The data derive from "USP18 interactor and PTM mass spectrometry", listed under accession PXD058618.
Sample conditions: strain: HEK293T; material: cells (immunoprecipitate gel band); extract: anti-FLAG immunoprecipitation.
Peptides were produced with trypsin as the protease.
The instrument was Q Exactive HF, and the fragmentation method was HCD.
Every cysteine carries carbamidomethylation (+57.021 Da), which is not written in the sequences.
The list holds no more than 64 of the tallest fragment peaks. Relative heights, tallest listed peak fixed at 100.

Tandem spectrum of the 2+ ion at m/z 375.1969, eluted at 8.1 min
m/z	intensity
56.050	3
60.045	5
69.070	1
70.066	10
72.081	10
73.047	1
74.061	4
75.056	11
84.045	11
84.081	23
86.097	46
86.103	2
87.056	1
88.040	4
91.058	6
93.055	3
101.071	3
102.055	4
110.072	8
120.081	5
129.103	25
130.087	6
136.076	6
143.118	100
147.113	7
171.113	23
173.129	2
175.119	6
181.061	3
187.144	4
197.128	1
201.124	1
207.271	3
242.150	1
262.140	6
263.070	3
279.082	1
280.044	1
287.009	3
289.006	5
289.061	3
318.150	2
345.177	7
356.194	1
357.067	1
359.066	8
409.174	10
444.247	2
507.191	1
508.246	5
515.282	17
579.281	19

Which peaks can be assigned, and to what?
147.11  y1+
262.14  y2+
409.17  y3+
508.25  y4+
579.28  y5+
171.11  b2+
242.15  b3+
129.10  y1-H2O+
130.09  y1-NH3+
345.18  y3-CH4SO+
444.25  y4-CH4SO+
515.28  y5-CH4SO+
143.12  a2+
263.07  internal M(+15.99)D
318.15  internal AVM(+15.99)
72.08  imm. V
84.08  imm. K-NH3
86.10  imm. L/I
88.04  imm. D

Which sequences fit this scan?
GIAVM(+15.99)DK (confident, 99%)

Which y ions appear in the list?
y1, y2, y3, y4 and y5.

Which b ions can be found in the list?
b2 and b3.